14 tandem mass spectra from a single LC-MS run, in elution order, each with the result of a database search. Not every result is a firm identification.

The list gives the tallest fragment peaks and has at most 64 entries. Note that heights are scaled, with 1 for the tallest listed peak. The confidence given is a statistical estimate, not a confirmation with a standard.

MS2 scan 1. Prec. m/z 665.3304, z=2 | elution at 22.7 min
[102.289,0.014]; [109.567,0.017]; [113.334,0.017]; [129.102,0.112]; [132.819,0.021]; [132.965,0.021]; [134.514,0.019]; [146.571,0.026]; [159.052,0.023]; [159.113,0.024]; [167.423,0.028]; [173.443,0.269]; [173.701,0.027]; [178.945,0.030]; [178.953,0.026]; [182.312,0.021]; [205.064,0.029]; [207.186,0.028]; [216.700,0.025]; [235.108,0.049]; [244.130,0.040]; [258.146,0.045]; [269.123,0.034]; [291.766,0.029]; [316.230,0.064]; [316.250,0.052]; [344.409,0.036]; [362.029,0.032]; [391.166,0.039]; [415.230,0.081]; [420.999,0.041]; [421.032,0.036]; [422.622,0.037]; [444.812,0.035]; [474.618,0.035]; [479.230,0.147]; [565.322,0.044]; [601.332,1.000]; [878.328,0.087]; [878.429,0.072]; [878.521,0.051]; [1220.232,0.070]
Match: no reliable match

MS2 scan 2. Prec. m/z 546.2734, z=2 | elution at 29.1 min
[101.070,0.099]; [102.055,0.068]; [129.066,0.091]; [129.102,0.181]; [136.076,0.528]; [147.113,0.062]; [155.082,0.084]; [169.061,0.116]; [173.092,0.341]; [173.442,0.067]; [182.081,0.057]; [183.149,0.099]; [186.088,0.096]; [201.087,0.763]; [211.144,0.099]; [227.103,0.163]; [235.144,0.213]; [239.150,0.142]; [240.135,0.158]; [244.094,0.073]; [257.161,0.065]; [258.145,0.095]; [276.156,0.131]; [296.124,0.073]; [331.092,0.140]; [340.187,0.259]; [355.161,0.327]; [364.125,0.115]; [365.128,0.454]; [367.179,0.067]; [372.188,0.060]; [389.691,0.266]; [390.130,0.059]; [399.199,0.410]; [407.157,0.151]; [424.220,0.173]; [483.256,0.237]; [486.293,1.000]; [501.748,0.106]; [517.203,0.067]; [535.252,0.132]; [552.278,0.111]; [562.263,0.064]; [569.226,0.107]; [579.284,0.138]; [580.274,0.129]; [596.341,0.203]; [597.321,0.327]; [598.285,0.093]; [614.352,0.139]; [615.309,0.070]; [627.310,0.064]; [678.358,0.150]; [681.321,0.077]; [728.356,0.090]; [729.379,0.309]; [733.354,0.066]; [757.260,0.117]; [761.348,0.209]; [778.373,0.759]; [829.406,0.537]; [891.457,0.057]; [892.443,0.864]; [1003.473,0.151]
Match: AQYDQPLEK
Confidence: 0.99
Other contenders: -
Ion assignments:
- 101.070: imm. Q
- 102.055: imm. E
- 129.102: y_1-18
- 136.076: imm. Y
- 147.113: y_1
- 258.145: y_2-18
- 276.156: y_2
- 340.187: internal PLE
- 407.157: internal QYD
- 486.293: y_4
- 501.748: y_8-18^2
- 596.341: y_5-18
- 597.321: y_5-17
- 614.352: y_5
- 729.379: y_6
- 892.443: y_7
- 1003.473: y_8-17

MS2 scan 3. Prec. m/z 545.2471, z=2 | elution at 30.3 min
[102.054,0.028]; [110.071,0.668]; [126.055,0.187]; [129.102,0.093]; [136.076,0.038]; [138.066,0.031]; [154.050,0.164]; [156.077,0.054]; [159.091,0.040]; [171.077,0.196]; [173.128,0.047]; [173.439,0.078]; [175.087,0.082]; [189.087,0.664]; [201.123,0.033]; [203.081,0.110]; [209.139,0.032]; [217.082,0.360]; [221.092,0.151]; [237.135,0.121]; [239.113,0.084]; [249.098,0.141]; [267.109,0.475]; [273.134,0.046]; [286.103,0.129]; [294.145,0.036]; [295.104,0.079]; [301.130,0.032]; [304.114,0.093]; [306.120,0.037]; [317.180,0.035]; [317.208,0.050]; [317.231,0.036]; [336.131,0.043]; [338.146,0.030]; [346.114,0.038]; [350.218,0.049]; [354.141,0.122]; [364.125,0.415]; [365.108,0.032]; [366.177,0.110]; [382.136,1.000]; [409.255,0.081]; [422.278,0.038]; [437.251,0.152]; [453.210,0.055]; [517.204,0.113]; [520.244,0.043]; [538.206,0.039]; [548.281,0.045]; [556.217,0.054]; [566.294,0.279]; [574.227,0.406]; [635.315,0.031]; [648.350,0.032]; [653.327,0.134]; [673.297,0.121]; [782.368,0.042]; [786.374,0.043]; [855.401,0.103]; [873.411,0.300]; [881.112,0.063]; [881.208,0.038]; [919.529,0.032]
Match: not identified

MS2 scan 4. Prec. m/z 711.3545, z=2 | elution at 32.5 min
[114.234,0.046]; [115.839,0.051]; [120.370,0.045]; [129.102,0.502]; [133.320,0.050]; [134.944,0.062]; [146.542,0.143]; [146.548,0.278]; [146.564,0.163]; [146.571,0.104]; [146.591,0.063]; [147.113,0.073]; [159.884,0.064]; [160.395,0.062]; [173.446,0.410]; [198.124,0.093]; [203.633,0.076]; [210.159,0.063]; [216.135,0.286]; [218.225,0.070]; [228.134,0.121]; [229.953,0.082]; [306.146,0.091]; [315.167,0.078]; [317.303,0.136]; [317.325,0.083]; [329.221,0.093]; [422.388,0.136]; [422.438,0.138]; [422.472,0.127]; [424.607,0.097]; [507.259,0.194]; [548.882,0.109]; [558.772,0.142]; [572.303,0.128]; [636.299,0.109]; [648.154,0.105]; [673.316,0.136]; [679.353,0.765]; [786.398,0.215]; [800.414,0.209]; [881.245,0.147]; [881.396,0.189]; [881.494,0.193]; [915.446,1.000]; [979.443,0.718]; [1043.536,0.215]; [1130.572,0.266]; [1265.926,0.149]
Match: GGLSKDDIENM(ox)VK
Confidence: 0.98
Other contenders: -
Ion assignments:
- 129.102: y_1-18
- 147.113: y_1
- 228.134: b_3
- 315.167: b_4
- 329.221: y_3-64
- 507.259: y_4
- 572.303: y_5-64
- 636.299: y_5
- 673.316: b_7
- 679.353: prec-64^2
- 786.398: b_8
- 800.414: y_7-64
- 915.446: b_9
- 979.443: y_8
- 1043.536: y_9-64
- 1130.572: y_10-64

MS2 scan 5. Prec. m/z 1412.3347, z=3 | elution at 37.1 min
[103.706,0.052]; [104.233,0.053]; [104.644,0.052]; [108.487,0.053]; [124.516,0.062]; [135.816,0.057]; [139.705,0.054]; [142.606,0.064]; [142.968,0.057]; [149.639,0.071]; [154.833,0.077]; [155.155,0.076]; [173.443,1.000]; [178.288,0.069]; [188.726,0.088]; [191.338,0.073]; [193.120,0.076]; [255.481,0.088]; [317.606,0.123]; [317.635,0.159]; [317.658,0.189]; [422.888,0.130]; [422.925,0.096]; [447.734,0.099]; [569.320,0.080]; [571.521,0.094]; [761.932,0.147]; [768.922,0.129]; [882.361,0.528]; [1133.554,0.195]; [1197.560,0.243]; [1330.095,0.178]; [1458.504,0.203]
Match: unknown

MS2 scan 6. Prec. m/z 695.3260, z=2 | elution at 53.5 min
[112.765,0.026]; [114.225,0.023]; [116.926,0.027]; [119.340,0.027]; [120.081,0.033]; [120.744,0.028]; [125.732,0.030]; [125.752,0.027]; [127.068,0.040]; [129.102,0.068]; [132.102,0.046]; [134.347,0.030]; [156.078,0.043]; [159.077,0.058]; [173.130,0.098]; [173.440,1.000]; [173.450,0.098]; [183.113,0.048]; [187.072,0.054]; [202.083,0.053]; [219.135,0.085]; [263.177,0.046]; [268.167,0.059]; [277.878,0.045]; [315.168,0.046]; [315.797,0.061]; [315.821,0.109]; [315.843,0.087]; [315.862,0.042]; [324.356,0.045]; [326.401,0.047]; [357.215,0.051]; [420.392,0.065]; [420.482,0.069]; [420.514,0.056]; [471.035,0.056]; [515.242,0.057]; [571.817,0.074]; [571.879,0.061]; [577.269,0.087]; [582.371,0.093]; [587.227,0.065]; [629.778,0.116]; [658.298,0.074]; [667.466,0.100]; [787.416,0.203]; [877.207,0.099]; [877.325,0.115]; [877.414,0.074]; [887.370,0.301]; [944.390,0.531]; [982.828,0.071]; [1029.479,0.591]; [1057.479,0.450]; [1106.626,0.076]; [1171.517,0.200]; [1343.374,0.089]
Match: GEEWRGGDGINSI
Confidence: 0.98
Other contenders: -
Ion assignments:
- 132.102: y_1
- 159.077: a_2
- 187.072: b_2
- 219.135: y_2
- 315.168: y_3-18
- 629.778: b_12^2
- 658.298: b_5
- 887.370: b_8
- 944.390: b_9
- 1029.479: a_10
- 1057.479: b_10
- 1171.517: b_11

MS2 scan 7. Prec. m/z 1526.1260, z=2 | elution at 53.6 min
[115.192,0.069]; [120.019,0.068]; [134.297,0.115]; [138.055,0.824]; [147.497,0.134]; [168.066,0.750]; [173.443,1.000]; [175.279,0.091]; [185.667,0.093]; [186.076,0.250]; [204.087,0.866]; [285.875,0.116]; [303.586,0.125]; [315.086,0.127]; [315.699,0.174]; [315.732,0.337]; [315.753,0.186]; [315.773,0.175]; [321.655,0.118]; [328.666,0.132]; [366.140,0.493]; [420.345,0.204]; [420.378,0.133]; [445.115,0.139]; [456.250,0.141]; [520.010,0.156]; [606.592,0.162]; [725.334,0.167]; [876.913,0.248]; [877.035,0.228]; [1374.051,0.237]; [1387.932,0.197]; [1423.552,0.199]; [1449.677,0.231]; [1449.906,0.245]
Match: not identified

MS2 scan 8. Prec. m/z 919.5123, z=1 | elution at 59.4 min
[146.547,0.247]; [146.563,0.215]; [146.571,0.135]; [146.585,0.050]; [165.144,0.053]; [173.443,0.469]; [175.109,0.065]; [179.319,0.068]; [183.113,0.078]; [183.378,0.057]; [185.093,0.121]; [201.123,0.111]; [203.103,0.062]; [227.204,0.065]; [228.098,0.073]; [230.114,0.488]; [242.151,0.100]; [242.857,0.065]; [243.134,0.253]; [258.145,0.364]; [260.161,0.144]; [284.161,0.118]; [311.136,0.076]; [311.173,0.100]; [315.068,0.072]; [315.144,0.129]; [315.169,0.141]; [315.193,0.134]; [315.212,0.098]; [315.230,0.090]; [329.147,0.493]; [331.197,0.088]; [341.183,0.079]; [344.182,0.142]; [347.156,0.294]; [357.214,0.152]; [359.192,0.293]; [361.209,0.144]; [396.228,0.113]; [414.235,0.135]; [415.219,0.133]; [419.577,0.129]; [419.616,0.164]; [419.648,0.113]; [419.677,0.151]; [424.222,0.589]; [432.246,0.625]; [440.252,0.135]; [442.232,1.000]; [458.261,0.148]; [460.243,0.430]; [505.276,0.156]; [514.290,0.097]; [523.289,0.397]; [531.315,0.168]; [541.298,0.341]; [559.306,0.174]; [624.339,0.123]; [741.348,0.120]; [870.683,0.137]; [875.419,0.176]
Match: TTSGLVTQL
Confidence: 0.95
Other contenders: -
Ion assignments:
- 175.109: a_2
- 203.103: b_2
- 242.151: y_2-18
- 258.145: internal SGL
- 260.161: y_2
- 329.147: b_4-18
- 347.156: b_4
- 357.214: internal SGLV
- 359.192: internal TSGL
- 361.209: y_3
- 432.246: a_5
- 442.232: b_5-18
- 460.243: b_5
- 531.315: a_6
- 541.298: b_6-18
- 559.306: b_6

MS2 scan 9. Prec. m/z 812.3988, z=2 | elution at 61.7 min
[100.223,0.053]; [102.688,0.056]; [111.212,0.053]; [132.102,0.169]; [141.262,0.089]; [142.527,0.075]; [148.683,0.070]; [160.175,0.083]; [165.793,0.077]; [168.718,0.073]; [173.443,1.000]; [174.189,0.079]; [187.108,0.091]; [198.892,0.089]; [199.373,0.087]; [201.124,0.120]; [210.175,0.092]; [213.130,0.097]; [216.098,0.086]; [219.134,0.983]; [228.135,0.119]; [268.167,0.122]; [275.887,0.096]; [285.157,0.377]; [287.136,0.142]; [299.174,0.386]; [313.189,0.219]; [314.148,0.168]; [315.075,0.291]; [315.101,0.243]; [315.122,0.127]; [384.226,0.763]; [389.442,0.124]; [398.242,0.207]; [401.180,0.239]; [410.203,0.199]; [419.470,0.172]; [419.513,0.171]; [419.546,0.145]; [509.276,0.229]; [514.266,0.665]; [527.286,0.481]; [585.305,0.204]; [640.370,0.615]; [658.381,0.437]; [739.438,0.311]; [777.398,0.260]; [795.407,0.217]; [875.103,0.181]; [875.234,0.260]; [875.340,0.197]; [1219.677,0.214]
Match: no confident match

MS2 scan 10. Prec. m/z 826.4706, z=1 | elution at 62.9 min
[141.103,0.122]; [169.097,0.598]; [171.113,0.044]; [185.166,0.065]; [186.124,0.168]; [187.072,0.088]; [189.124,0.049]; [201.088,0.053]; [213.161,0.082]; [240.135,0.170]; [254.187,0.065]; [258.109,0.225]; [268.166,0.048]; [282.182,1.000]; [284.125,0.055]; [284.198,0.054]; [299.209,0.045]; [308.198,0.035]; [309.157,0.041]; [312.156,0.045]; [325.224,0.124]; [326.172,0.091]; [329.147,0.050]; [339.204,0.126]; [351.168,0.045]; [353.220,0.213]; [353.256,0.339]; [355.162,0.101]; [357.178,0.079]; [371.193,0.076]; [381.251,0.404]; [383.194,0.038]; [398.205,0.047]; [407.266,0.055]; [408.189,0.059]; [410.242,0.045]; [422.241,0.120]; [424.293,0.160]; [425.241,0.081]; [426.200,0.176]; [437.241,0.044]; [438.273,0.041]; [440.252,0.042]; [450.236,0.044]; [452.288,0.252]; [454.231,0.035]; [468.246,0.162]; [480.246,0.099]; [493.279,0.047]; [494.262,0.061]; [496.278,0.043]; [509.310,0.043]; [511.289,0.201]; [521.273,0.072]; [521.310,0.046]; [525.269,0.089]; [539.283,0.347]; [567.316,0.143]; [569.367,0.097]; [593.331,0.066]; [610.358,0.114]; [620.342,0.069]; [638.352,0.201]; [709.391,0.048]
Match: GEAPALVAV
Confidence: 0.95
Other contenders: -
Ion assignments:
- 171.113: y_2-18
- 187.072: b_2
- 189.124: y_2
- 258.109: b_3
- 355.162: b_4
- 398.205: a_5
- 408.189: b_5-18
- 426.200: b_5
- 511.289: a_6
- 521.273: b_6-18
- 539.283: b_6
- 569.367: y_6
- 610.358: a_7
- 620.342: b_7-18
- 638.352: b_7
- 709.391: b_8

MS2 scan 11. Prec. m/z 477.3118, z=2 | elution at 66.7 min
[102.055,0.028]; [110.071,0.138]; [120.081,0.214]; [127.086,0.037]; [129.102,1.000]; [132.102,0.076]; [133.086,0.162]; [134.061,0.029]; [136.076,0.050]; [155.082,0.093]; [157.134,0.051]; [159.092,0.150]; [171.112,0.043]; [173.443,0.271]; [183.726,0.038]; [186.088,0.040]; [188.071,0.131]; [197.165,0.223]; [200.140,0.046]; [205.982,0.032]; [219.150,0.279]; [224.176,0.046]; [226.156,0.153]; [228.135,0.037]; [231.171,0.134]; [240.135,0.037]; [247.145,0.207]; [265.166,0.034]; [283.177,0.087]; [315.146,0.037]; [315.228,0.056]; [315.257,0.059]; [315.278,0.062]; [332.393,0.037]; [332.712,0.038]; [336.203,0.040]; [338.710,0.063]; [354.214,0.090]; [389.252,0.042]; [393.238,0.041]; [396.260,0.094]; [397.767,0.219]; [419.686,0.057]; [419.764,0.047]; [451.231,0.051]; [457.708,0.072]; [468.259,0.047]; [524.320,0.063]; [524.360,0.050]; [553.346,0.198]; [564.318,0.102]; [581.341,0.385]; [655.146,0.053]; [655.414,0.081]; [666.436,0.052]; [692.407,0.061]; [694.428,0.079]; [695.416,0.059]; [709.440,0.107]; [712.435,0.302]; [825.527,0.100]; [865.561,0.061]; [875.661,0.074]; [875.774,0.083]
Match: KIGPKANLL
Confidence: 0.90
Other contenders: -
Ion assignments:
- 132.102: y_1
- 224.176: b_2-18
- 396.260: b_4
- 524.360: b_5
- 655.414: y_6
- 692.407: b_7-17
- 695.416: y_7-17
- 709.440: b_7
- 712.435: y_7
- 825.527: y_8

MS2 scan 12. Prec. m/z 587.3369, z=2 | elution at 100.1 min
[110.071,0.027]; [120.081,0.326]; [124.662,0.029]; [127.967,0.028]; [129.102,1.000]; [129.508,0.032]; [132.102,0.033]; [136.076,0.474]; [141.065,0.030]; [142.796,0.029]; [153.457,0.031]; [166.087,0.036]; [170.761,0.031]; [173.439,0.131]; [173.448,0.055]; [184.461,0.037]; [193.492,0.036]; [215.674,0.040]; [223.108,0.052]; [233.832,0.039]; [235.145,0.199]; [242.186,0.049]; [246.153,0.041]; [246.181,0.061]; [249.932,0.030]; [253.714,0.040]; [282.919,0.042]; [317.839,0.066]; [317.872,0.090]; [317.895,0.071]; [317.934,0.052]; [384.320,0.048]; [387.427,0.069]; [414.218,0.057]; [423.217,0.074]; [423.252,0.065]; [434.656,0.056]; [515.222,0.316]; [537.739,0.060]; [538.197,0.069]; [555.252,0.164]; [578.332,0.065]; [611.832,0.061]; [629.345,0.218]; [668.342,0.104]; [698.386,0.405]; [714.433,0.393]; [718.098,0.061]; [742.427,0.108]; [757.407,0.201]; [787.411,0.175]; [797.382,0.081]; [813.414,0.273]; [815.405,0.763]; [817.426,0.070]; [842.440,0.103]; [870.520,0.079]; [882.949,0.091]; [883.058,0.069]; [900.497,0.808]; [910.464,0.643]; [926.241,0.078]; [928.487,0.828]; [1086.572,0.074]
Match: GEPRDIFLKV
Confidence: 0.50
Other contenders: another sequence or form, 0.50
Ion assignments:
- 120.081: imm. F
- 246.181: y_2
- 555.252: b_5
- 578.332: prec-18^2
- 629.345: internal PRDIF
- 668.342: b_6
- 742.427: internal PRDIFL
- 787.411: a_7
- 815.405: b_7
- 900.497: a_8
- 928.487: b_8

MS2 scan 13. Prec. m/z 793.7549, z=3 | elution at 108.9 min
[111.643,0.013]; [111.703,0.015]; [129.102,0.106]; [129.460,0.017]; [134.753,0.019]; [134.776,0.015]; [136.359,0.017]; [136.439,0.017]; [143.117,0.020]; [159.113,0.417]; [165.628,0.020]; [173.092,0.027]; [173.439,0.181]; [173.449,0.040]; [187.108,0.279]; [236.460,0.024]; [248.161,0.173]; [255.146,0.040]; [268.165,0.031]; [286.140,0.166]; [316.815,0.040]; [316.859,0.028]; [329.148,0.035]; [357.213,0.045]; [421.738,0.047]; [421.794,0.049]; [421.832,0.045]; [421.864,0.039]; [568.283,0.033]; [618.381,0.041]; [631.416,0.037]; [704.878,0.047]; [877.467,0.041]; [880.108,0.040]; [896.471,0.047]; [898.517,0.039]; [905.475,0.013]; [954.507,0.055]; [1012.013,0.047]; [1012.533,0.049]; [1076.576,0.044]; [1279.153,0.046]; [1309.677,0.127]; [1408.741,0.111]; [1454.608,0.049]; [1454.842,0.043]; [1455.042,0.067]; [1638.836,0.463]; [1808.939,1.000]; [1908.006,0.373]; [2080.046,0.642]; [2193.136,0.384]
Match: SVLGDVGITEVFSDRADLSGITK
Confidence: 0.90
Other contenders: -
Ion assignments:
- 129.102: y_1-18
- 159.113: a_2
- 187.108: b_2
- 248.161: y_2
- 286.140: internal LGD
- 329.148: internal GDVG
- 357.213: b_4
- 618.381: y_6
- 704.878: y_13^2
- 954.507: y_18^2
- 1012.013: y_19^2
- 1309.677: y_12
- 1408.741: y_13
- 1638.836: y_15
- 1808.939: y_17
- 1908.006: y_18
- 2080.046: y_20
- 2193.136: y_21

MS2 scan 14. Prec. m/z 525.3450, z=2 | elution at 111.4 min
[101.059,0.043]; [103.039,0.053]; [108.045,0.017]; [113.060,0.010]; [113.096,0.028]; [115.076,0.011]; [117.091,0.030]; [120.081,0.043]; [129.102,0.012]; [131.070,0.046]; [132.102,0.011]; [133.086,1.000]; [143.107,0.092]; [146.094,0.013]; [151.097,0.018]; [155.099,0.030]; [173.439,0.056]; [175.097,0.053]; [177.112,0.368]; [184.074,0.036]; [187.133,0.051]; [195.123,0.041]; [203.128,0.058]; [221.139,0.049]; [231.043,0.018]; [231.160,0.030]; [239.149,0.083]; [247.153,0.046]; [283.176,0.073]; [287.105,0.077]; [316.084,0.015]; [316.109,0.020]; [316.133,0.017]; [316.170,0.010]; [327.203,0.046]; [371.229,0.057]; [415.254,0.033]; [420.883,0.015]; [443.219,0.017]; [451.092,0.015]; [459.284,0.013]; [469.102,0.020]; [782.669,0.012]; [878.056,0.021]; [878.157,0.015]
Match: no confident match

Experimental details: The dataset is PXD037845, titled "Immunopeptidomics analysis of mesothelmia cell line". This sample is of Homo sapiens origin. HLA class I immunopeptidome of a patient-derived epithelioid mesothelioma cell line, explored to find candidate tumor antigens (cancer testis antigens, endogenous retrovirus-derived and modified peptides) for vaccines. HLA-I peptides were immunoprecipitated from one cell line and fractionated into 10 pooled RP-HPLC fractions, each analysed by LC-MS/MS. Which protease was used? None; the peptides were measured undigested. The spectra were recorded on Orbitrap Fusion.